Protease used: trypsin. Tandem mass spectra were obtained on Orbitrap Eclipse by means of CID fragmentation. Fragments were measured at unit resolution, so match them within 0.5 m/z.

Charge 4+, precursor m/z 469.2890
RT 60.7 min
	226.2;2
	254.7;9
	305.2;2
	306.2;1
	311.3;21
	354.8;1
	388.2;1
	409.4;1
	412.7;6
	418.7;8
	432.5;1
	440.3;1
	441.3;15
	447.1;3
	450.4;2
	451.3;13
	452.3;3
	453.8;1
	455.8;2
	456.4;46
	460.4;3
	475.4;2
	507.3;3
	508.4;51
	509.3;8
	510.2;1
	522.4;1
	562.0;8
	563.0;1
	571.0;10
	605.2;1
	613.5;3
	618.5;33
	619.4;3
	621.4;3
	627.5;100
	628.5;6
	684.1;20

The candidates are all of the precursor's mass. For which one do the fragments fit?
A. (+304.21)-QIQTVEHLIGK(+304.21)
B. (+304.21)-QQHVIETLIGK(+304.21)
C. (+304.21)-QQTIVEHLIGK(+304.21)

(B)
b and y ions matched in the spectrum: 9 for A, 11 for B and 9 for C.

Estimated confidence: 98%
Fragment matches: 451.3 = y1; 226.2 = y1^2; 508.4 = y2; 254.7 = y2^2; 621.4 = y3; 311.3 = y3^2; 418.7 = y5^2; 455.8 = b5^2; 571.0 = b7^2; 627.5 = b8^2; 684.1 = b9^2; 562.0 = b7-18^2; 618.5 = b8-18^2; 452.3 = y1+i; 509.3 = y2+i